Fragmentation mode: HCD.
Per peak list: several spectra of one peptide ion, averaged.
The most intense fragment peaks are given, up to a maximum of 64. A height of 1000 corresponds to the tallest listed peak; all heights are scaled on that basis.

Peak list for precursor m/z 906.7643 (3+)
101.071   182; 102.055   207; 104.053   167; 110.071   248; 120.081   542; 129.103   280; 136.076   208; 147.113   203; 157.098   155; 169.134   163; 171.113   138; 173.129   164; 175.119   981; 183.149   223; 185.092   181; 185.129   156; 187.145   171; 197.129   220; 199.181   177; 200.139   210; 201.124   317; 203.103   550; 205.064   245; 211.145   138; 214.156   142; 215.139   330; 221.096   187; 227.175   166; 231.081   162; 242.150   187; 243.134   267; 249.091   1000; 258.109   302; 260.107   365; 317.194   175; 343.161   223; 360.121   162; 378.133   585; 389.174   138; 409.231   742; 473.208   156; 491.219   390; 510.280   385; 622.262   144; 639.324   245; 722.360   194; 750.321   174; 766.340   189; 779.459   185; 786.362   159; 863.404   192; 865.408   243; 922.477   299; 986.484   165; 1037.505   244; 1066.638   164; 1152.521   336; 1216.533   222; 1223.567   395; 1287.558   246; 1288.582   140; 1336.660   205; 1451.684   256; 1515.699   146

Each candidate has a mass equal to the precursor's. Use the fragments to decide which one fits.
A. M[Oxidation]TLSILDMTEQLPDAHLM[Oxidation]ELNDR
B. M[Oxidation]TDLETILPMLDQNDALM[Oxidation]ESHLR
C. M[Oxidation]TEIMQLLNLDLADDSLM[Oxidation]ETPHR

C, that is, M[Oxidation]TEIMQLLNLDLADDSLM[Oxidation]ETPHR.

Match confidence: 0.99
Peak labels:
101.071  Imm-Q
102.055  Imm-E
104.053  Imm-M
110.071  Imm-H
173.129  SL-CO internal
175.119  y1
185.092  b2-CH4SO
185.129  LA internal
199.181  LL-CO internal
201.124  SL internal
214.156  QL-CO internal
215.139  EI-CO internal
221.096  a2
227.175  LL internal
231.081  b2-H2O
242.150  QL internal
243.134  EI internal
249.091  b2
260.107  MQ internal
343.161  NLD internal
360.121  b3-H2O
378.133  b3
409.231  y3
473.208  b4-H2O
491.219  b4
510.280  y4
622.262  b5
639.324  y5
722.360  y6-CH4SO
750.321  b6
786.362  y6
863.404  b7
922.477  y8-CH4SO
986.484  y8
1037.505  y9-CH4SO
1152.521  y10-CH4SO
1216.533  y10
1223.567  y11-CH4SO
1287.558  y11
1288.582  y11 isotope
1336.660  y12-CH4SO
1451.684  y13-CH4SO
1515.699  y13